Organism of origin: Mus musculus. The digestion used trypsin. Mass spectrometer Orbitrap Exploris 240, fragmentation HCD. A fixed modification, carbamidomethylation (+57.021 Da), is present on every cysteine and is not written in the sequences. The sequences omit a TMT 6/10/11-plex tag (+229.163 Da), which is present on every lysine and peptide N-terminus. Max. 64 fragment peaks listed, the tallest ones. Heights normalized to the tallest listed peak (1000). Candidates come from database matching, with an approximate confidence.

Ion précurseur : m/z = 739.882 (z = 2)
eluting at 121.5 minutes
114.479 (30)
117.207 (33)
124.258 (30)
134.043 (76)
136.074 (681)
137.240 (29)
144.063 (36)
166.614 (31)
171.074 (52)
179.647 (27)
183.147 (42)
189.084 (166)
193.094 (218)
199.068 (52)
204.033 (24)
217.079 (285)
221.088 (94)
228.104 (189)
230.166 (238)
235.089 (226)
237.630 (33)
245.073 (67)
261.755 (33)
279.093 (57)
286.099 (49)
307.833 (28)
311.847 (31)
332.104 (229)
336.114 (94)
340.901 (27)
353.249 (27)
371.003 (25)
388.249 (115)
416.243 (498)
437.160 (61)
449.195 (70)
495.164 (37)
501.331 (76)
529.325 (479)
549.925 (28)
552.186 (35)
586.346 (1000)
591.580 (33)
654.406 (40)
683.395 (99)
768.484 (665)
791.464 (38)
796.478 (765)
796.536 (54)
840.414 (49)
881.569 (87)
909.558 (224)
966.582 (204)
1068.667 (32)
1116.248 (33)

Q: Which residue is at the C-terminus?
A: The residue is aspartate (D).

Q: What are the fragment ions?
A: 134.04 -> y1 +D; 235.09 -> y2 +T; 416.24 -> b1 +W; 529.33 -> b2 +L; 586.35 -> b3 +G; 683.40 -> b4 +P; 796.48 -> b5 +I; 909.56 -> b6 +L; 966.58 -> b7 +G; 217.08 -> y2-H2O; 332.10 -> y3-H2O; 495.16 -> y4-H2O; 552.19 -> y5-H2O; 388.25 -> a1; 501.33 -> a2; 768.48 -> a5; 881.57 -> a6; 193.09 -> internal-GY-CO; 221.09 -> internal-GY; 279.09 -> internal-YD; 336.11 -> internal-GYD; 437.16 -> internal-GYDT; 449.20 -> internal-LGYD; 136.07 -> imm. Y; 230.17 -> tag ion

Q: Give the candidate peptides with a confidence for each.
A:
#1 WLGPILGYDTD: confident

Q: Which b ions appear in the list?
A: b1, b2, b3, b4, b5, b6 and b7.

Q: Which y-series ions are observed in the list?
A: y1 and y2.

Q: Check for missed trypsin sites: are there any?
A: No.

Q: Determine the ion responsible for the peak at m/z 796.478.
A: The peak at m/z 796.478 belongs to b5, i.e. the first 5 residues (WLGPI), charge 1+.